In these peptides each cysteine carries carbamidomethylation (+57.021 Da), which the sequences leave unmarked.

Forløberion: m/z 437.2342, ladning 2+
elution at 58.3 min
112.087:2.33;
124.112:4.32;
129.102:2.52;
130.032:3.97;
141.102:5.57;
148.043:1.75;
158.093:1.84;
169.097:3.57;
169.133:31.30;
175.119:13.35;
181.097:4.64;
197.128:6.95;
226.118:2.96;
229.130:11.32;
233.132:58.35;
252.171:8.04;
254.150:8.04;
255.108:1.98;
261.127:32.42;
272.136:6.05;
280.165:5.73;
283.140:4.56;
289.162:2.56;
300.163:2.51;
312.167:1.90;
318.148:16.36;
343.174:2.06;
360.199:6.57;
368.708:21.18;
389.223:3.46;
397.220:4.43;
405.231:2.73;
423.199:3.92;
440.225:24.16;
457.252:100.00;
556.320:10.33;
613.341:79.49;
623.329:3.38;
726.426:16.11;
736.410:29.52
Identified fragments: 175.119: y1 +R, 289.162: y2 +N, 360.199: y3 +A, 457.252: y4 +P, 229.130: y4²⁺, 556.320: y5 +V, 613.341: y6 +G, 726.426: y7 +L, 261.127: b2 +M[Oxidation]L, 318.148: b3 +G, 158.093: y1-NH3, 272.136: y2-NH3, 343.174: y3-NH3, 440.225: y4-NH3, 197.128: b2-CH4SO, 254.150: b3-CH4SO, 233.132: a2, 141.102: int PA-CO, 169.097: int PA, 283.140: int PAN, 112.087: imm. R-NH3
Candidates, best first:
#1 M[Oxidation]LGVPANR	0.99
Bond coverage: 7 of 7
Species: Homo sapiens
Precursor neutral mass: 872.454 Da
Residues whose order the peaks leave open: none

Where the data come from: Taxonomy: Homo sapiens. Protease used: trypsin. Fragmentation by HCD.